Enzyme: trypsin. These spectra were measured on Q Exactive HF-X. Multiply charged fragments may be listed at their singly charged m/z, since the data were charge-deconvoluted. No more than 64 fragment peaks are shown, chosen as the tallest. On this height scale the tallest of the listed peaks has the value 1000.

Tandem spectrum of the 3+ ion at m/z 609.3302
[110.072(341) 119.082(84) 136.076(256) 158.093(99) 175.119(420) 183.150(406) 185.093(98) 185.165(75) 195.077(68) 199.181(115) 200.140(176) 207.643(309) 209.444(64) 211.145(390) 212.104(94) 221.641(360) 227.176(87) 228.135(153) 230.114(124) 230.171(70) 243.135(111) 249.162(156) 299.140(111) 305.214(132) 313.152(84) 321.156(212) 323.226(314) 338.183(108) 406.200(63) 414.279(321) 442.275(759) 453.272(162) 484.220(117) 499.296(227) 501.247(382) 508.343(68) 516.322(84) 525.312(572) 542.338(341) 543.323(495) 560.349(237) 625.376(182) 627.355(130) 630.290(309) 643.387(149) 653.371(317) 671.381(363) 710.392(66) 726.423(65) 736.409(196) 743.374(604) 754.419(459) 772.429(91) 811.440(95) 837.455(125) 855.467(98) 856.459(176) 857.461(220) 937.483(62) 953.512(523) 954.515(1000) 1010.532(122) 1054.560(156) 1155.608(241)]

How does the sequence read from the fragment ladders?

The 3+ precursor at m/z 609.3302 corresponds to a neutral mass of 1824.969 Da.

y series read C-terminus first; origin at water plus a proton (19.018):
y1 175.119: +156.101 = R
y2 338.183: +163.064 = Y
y3 501.247: +163.064 = Y
y4 630.290: +129.043 = E
y5 743.374: +113.084 = L/I
y6 856.459: +113.085 = L/I
y7 953.512: +97.053 = P
y8 1054.560: +101.048 = T
y9 1155.608: +101.048 = T
MH+ - last y ion: 670.37 = a gap, not read here

b series, N-terminal residue first, counted from a proton (1.007):
b1 442.275: +441.268 = H with the terminal +304.21
b2 543.323: +101.048 = T
b3 671.381: +128.058 = Q
b4 772.429: +101.048 = T

The peptide assignment is [TMTpro]-HTQTTPLIEYYR, for which the calculated mass is 1824.969 Da. Telling L from I takes more than these masses.

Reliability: 99%
Assigned peaks: 442.28 b1 | 743.37 y5 | 525.31 b2-H2O | 953.51 y7 | 543.32 b2 | 754.42 b4-H2O | 175.12 y1 | 183.15 internal PL-CO | 211.15 internal PL | 501.25 y3 | 671.38 b3 | 221.64 b1(2+) | 110.07 imm(H) | 414.28 a1 | 653.37 b3-H2O | 630.29 y4 | 136.08 imm(Y) | 1155.61 y9 | 321.16 y2-NH3 | 856.46 y6 | 453.27 internal PLIE | 1054.56 y8 | 643.39 a3 | 305.21 whole tag | 230.11 internal TQ | 484.22 y3-NH3 | 199.18 internal LI-CO | 243.14 internal IE | 338.18 y2 | 158.09 y1-NH3 | 855.47 b5-H2O | 212.10 internal TQ-H2O | 772.43 b4 | 227.18 internal LI | 406.20 internal IEY